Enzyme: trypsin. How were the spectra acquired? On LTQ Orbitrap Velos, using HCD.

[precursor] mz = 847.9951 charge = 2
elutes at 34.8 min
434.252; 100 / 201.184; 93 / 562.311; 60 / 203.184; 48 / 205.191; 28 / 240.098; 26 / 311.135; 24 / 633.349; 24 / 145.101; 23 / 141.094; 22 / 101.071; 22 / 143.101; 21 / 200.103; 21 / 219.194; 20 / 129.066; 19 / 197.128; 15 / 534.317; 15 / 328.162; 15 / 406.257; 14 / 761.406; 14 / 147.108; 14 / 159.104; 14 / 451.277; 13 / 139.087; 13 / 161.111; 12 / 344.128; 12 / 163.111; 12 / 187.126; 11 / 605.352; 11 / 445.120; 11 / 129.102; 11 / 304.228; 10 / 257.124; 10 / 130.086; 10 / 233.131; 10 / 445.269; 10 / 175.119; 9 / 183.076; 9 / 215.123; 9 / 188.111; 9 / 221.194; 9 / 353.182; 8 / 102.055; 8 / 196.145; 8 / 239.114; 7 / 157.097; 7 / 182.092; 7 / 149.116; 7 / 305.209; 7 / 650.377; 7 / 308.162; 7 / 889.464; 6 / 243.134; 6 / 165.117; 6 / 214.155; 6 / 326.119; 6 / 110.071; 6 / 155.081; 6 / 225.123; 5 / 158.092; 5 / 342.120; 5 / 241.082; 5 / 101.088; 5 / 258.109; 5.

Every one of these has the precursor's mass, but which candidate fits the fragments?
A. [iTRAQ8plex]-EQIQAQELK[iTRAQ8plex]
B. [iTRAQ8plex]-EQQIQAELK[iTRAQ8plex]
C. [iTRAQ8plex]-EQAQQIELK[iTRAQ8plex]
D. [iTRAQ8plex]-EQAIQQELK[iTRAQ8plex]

C, sequence [iTRAQ8plex]-EQAQQIELK[iTRAQ8plex]. Matched b and y ions per candidate: 2 for A, 2 for B, 5 for C and 3 for D.

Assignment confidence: confident, 99%
Ion assignments:
434.252 → b1 +[iTRAQ8plex]-E
562.311 → b2 +Q
633.349 → b3 +A
761.406 → b4 +Q
889.464 → b5 +Q
406.257 → a1
534.317 → a2
605.352 → a3
328.162 → int. QAQ
101.071 → imm Q
102.055 → imm E
305.209 → tag ion